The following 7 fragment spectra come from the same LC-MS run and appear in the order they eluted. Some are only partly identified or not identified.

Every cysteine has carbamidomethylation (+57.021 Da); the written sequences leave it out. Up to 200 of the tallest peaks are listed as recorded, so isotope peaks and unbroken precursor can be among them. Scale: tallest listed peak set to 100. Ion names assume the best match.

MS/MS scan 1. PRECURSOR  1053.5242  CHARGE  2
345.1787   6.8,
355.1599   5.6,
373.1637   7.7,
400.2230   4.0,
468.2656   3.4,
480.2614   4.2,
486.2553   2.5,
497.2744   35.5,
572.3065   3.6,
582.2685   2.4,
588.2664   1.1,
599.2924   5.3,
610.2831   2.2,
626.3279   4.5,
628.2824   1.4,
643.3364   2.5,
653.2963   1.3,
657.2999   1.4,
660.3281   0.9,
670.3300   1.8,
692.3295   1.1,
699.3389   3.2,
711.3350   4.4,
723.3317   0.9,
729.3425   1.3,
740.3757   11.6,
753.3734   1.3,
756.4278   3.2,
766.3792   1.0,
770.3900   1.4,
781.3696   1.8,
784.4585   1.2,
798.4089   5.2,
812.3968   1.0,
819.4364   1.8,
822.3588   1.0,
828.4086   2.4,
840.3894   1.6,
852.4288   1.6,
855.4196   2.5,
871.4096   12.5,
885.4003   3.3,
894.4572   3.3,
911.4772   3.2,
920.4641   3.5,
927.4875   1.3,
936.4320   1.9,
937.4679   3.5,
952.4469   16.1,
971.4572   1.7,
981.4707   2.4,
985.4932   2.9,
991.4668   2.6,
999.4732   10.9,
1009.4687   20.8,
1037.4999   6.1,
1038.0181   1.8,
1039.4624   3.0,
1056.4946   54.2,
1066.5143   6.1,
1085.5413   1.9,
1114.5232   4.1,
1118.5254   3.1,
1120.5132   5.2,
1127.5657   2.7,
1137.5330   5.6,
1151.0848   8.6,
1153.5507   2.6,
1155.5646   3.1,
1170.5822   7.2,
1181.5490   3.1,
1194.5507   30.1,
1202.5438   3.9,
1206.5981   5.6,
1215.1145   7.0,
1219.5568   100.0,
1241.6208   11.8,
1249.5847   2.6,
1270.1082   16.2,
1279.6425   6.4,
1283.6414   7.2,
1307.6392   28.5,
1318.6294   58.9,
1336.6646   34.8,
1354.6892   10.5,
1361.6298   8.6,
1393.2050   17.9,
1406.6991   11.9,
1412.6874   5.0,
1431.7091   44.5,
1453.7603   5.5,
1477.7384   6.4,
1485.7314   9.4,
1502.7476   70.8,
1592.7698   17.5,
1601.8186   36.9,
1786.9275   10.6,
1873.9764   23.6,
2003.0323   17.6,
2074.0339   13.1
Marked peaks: 588.2664 internal-PPTYE; 610.2831 b6-H2O; 628.2824 b6; 657.2999 y5; 699.3389 b7; 781.3696 b8-NH3; 798.4089 b8; 894.4572 b9-NH3; 911.4772 b9; 952.4469 y8; 991.4668 y9-H2O; 1009.4687 y9; 1120.5132 y10-NH3; 1137.5330 y10; 1194.5507 y11; 1307.6392 y12; 1406.6991 y13; 1431.7091 b15-NH3; 1477.7384 y14; 1592.7698 y15
Peptide: AQAEIDAVLGQGPPTYESMK as its M+1 isotope, probability 90%
Observed mass: 2105.034 Da (M+1 peak)
Stretches of unproven order: A1-I5, P13-T15, Y16-K20

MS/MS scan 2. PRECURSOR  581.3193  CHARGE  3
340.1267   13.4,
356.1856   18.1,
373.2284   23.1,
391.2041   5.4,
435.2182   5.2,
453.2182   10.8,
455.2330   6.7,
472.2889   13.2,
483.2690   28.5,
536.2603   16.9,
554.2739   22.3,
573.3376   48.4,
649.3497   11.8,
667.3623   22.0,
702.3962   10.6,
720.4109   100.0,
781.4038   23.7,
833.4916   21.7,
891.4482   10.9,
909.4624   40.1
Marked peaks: 391.2041 b6^2; 435.2182 b3-H2O; 455.2330 b7^2; 472.2889 y4; 536.2603 b4-H2O; 554.2739 b4; 573.3376 y5; 649.3497 b5-H2O; 667.3623 b5; 702.3962 y6-H2O; 720.4109 y6; 781.4038 b6; 833.4916 y7; 891.4482 b7-H2O; 909.4624 b7
Peptide: HW[+15.9949]ITINQLFTVPTR, probability 55%; else H[+15.9949]WITINQLFTVPTR, probability 20%
The peaks do not settle the modification site.
Observed mass: 1740.936 Da

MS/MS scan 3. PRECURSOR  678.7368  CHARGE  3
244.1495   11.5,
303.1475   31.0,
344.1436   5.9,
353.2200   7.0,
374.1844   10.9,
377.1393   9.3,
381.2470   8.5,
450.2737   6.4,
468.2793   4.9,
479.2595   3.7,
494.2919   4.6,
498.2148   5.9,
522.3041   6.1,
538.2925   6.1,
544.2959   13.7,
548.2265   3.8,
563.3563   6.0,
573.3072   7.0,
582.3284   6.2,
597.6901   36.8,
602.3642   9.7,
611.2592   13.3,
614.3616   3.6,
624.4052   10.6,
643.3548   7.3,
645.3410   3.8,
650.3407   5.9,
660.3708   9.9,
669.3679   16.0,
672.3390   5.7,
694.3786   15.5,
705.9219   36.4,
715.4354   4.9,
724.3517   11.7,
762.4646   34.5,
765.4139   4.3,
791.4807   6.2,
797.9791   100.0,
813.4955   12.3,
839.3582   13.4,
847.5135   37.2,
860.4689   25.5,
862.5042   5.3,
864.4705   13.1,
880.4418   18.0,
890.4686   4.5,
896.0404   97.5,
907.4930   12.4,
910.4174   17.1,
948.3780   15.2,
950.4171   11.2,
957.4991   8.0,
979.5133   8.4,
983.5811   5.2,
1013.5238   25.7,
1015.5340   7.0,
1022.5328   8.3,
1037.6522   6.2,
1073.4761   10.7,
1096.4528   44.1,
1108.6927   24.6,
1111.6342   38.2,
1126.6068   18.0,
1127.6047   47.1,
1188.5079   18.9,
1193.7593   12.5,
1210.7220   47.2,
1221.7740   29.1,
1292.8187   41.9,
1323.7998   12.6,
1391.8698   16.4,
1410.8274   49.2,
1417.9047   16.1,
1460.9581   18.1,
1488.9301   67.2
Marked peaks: 303.1475 y2; 374.1844 y3; 544.2959 y5; 643.3548 y6; 694.3786 b7-NH3; 705.9219 y13^2; 762.4646 y14^2; 797.9791 y15^2; 847.5135 y16^2; 896.0404 y17^2; 983.5811 y9; 1111.6342 y10; 1210.7220 y11; 1323.7998 y12; 1410.8274 y13
Peptide: DKPVALSIVQARLVGLAHF, probability 99%
Precursor mass error: +4.9 ppm
Observed mass: 2033.189 Da
Termini: one end was not made by the enzyme
Stretches of unproven order: D1-K2, A11-L13, G15-L16, H18-F19

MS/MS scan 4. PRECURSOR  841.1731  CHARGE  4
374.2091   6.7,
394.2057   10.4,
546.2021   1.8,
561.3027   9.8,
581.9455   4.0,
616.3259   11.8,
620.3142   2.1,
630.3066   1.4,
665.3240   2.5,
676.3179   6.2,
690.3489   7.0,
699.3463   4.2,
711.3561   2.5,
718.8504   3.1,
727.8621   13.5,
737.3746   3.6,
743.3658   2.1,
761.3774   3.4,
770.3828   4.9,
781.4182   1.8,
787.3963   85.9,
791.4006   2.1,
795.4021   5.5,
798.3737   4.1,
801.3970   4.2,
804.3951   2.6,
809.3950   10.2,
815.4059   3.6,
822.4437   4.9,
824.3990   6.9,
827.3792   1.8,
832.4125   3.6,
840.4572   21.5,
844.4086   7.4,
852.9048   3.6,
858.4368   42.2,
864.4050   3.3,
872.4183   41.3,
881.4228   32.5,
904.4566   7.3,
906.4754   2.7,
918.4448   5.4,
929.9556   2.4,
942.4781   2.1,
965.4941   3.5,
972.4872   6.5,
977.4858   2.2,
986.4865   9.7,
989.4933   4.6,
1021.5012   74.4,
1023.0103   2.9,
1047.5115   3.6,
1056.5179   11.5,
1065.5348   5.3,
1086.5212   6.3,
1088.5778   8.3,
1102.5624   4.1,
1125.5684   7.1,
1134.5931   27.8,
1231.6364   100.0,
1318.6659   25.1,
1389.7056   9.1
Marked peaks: 374.2091 internal-PLY; 394.2057 y7^2; 546.2021 b5-NH3; 561.3027 y5; 616.3259 y11^2; 620.3142 b11^2; 676.3179 b6; 690.3489 y6; 699.3463 b13^2; 718.8504 b14-H2O^2; 727.8621 b14^2; 770.3828 y7-NH3; 787.3963 y7; 791.4006 y23^3; 809.3950 b15^2; 844.4086 b16-NH3^2; 852.9048 b16^2; 858.4368 y8; 872.4183 b17-H2O^2; 881.4228 b17^2; 918.4448 b8; 929.9556 b18^2; 977.4858 b19-H2O^2; 986.4865 b19^2; 989.4933 b9; 1021.5012 y9; 1056.5179 b21-H2O^2; 1065.5348 b21^2; 1102.5624 b10; 1134.5931 y10; 1231.6364 y11; 1318.6659 y12; 1389.7056 y13
Peptide: NPM[+15.9949]GFLLEAIHSAGYSGPLASPLYAPESALDR as its M+1 isotope, probability 90%; else NP[+15.9949]MGFLLEAIHSAGYSGPLASPLYAPESALDR as its M+1 isotope, probability 5%
The peaks do not settle the modification site.
Observed mass: 3360.663 Da (M+1 peak)
Stretches of unproven order: N1-L6, L7-E8, S12-A13, S28-R32

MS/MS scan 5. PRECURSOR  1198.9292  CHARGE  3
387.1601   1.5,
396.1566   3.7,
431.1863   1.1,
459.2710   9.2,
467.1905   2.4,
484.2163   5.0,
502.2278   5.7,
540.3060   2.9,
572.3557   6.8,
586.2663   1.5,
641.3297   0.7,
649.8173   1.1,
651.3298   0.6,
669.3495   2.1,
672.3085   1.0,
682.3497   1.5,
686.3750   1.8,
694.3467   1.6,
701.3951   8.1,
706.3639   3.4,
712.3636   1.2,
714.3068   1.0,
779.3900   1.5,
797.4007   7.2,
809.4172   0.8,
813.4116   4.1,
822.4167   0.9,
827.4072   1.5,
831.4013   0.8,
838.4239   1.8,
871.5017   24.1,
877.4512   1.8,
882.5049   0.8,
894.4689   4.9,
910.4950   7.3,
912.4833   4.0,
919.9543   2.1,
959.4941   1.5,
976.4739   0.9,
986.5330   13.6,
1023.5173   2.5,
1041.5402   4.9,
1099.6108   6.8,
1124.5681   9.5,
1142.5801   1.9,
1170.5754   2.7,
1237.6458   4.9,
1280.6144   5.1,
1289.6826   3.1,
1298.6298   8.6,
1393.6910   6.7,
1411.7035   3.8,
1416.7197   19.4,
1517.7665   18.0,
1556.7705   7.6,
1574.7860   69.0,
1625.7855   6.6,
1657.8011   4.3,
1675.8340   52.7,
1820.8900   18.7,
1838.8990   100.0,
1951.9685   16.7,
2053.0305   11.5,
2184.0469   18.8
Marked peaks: 431.1863 b4; 459.2710 y4; 484.2163 b5-H2O; 502.2278 b5; 540.3060 internal-PLTVE; 572.3557 y5; 669.3495 internal-PLTVEE; 694.3467 b7-H2O; 701.3951 y6; 712.3636 b7; 779.3900 y15-NH3^2; 813.4116 b8; 838.4239 y16^2; 871.5017 y8; 894.4689 b9-H2O; 912.4833 b9; 919.9543 y17^2; 986.5330 y9; 1023.5173 b10-H2O; 1041.5402 b10; 1099.6108 y10; 1142.5801 a11; 1170.5754 b11; 1280.6144 b12-H2O; 1298.6298 b12; 1393.6910 b13-H2O; 1411.7035 b13; 1416.7197 y13; 1517.7665 y14; 1556.7705 y15-H2O; 1574.7860 y15; 1625.7855 b15-H2O; 1657.8011 y16-H2O; 1675.8340 y16; 1820.8900 y17-H2O; 1838.8990 y17; 1951.9685 y18; 2053.0305 y19; 2184.0469 y20
Peptide: QSQSAPLTVEEQIMTIYTGTN[-17.0265]GYLDGLEIGQVR, probability 70%
Observed mass: 3593.766 Da

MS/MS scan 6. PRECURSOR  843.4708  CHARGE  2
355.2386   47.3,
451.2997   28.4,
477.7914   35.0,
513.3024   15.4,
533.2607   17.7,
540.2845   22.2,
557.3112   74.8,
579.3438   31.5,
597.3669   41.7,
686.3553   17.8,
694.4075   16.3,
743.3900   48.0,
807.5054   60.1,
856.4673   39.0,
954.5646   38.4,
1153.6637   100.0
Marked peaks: 355.2386 b3; 451.2997 b4-NH3; 557.3112 internal-PIFAQ; 579.3438 b5-H2O; 597.3669 b5; 694.4075 b6; 743.3900 internal-PIFAQW; 807.5054 b7; 954.5646 b8; 1153.6637 b10
Peptide: QILIEPIFAQWIQS, probability 90%
Precursor mass error: +4.9 ppm
Observed mass: 1684.927 Da
Termini: one end was not made by the enzyme
Stretches of unproven order: Q1-L3, I4-E5, A9-Q10, W11-S14

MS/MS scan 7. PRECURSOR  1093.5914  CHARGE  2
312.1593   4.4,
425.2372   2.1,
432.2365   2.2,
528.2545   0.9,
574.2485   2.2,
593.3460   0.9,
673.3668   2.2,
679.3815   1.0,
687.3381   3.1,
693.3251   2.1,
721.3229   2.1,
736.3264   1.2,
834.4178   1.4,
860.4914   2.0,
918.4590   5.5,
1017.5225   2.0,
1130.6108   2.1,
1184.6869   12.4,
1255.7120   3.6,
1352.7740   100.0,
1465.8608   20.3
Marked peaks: 312.1593 internal-PDV; 673.3668 y5-NH3; 693.3251 a6; 721.3229 b6; 834.4178 b7; 1184.6869 y10; 1255.7120 y11; 1352.7740 y12; 1465.8608 y13
Peptide: FDFPDVLPAPLNGIW[+31.9898]AILR, probability 35%
Observed mass: 2185.168 Da

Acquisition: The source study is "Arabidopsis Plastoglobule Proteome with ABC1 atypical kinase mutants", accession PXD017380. The sample is from Arabidopsis thaliana. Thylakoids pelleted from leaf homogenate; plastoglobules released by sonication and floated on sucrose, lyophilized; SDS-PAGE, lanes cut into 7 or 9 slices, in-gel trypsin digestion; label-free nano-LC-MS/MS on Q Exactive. Sample details: strain: Col-0; time: 2.5 weeks growth; medium: soil, 16 hour photoperiod. Proteolysis: trypsin. Instrument used: Q Exactive.